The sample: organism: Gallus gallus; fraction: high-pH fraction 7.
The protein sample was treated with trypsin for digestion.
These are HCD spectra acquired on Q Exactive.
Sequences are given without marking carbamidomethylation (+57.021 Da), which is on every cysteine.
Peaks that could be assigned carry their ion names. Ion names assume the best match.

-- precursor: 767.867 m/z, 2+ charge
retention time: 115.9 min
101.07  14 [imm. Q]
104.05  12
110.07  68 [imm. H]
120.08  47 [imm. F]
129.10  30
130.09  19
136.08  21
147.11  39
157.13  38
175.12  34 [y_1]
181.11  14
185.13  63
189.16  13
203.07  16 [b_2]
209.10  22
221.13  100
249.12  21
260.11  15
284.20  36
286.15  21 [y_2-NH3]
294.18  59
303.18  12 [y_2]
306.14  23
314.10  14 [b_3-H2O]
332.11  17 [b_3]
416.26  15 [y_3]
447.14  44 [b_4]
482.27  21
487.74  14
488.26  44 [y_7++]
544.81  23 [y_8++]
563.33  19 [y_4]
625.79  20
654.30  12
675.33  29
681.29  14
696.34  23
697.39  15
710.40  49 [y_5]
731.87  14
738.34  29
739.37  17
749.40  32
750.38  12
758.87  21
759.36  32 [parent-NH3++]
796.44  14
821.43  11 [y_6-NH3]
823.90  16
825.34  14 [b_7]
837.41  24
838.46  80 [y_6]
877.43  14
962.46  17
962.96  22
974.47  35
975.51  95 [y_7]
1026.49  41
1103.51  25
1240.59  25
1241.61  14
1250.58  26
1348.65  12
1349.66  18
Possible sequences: {"DSEDIHQFFLQR": "99%"}
Mods: none; Molecular formula: C68H99N19O22; Theoretical neutral mass: 1533.7212 Da; Intensity explained: 38%; Protein: Aminopeptidase (NPEPPS, A0A8V0ZZ05); Organism: Gallus gallus